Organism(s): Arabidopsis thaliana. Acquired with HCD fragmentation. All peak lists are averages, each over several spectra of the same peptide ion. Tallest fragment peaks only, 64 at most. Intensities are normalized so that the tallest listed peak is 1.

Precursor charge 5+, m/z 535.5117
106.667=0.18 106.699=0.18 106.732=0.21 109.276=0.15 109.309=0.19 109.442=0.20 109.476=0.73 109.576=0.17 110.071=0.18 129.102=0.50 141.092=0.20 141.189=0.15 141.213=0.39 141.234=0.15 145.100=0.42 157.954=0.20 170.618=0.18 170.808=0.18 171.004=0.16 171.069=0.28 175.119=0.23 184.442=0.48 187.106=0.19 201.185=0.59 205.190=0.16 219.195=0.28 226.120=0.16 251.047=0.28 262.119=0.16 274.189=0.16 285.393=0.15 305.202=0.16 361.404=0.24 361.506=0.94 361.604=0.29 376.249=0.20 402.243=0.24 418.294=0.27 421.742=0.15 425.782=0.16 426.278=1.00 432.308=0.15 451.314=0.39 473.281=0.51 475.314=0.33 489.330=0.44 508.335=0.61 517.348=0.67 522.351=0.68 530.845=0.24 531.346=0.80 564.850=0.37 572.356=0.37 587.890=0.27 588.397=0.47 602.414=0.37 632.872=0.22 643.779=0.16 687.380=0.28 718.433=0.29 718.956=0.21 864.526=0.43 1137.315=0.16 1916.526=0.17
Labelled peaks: y1+ = 175.119 | y2+ = 274.189 | y3+ = 402.243 | y4+ = 473.281 | y5+ = 572.356 | y6+ = 687.380 | b3++ = 426.278 | b5++ = 531.346 | b6++ = 587.890 | b8++ = 718.433 | b5-H2O++ = 522.351
Peptide call: (itraq8)-GK(itraq8)GPIIFNPPQSAADVAQVR
Confidence: 99%
Could also be: nothing close
Chemical formula: C106[13C]14H197N33[15N]2O33
Theoretical neutral mass: 2672.5223 Da
Species: Arabidopsis thaliana